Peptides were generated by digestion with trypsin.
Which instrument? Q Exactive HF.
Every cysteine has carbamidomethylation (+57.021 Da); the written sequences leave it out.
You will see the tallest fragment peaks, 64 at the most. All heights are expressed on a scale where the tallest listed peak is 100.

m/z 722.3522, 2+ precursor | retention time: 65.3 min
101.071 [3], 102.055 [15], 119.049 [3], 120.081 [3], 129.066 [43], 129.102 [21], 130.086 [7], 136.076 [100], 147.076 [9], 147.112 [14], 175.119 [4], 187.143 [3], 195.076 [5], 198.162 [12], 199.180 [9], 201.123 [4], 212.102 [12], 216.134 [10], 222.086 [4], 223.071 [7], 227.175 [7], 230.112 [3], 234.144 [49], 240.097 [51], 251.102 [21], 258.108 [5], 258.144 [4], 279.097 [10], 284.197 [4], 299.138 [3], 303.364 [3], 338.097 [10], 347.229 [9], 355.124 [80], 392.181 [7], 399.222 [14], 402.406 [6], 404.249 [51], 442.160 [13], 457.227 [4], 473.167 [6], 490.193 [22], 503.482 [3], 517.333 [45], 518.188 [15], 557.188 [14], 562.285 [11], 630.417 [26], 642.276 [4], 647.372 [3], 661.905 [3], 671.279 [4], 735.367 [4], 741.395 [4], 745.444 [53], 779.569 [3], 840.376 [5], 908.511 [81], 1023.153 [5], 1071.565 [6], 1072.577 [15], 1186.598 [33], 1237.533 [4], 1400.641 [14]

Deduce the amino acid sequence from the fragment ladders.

The precursor m/z of 722.3522 at charge 2+ translates to a neutral mass of 1442.690 Da.

Series: y; read from: C-terminus; start: water plus a proton (19.018):
y1 147.112: +128.094 = K
y2 234.144: +87.032 = S
y3 347.229: +113.085 = L/I
y4 404.249: +57.020 = G
y5 517.333: +113.084 = L/I
y6 630.417: +113.084 = L/I
y7 745.444: +115.027 = D
y8 908.511: +163.067 = Y
y9 1071.565: +163.054 = Y
y10 1186.598: +115.033 = D
What remains between the final y ion and the whole peptide (MH+)? 257.10 = a gap that could be A + W, or C(+57.02) + P, or E + Q

Result: {257.10}DYYDLLGLSK, incomplete where a mass is shown. I and L are not distinguished.

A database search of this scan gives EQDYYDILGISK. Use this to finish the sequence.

257.10 = EQ (calculated 257.101)
Peptide mass: 1442.693 Da (calculated).

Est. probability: 99%
Assignments:
101.071 → Imm-Q
102.055 → a1
129.102 → y1-H2O
130.086 → y1-NH3
136.076 → Imm-Y
147.112 → y1
199.180 → internal IL-CO
201.123 → internal IS
216.134 → y2-H2O
227.175 → internal IL
230.112 → a2
234.144 → y2
240.097 → b2-H2O
251.102 → internal DY-CO
258.108 → b2
258.144 → internal GIS
279.097 → internal DY
284.197 → internal ILG
347.229 → y3
355.124 → b3-H2O
392.181 → internal YDI
399.222 → internal DILG
404.249 → y4
442.160 → internal DYY
517.333 → y5
518.188 → b4-H2O
557.188 → internal DYYD
630.417 → y6
745.444 → y7
908.511 → y8
1071.565 → y9
1186.598 → y10